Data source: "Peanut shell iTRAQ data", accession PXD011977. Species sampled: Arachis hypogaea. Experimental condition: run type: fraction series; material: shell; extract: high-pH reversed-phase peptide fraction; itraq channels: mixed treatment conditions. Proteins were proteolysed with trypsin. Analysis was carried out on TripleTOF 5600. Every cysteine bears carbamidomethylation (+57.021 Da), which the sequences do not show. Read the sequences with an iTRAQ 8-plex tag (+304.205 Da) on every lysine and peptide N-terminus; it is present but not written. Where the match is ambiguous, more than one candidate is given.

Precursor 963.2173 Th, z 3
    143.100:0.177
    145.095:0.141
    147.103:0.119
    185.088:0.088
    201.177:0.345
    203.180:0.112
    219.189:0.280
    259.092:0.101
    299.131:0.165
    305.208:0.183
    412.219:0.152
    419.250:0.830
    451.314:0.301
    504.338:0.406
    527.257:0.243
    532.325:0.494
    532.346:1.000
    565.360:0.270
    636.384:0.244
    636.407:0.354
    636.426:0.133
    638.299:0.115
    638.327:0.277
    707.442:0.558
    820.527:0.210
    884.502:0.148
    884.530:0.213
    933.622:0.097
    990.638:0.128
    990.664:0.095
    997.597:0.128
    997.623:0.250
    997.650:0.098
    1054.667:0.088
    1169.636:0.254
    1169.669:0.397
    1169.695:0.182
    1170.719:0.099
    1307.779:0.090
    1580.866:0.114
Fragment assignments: y1 +K at 451.31, y2 +N at 565.36, y3 +A at 636.41, y4 +A at 707.44, y5 +L at 820.53, y6 +L at 933.62, y7 +G at 990.64, b1 +N at 419.25, b2 +L at 532.35, b6 at 884.50, b7 +I at 997.60, b9 +GD at 1169.64, b13 at 1580.87, a2 at 504.34, internal PSNL at 412.22
Best hit: NLPPSAIGDPSNLDAMGLLAANK
Confidence: firm, 99%
Chemical formula: C112[13C]14H211N33[15N]2O39S
Calculated mass: 2886.5735 Da
Backbone bonds with an ion: 13 of 22
Measured neutral mass: 2886.630 Da
Order not fixed by the main ion series: P3-A6, G8-D9, P10-L13, D14-M16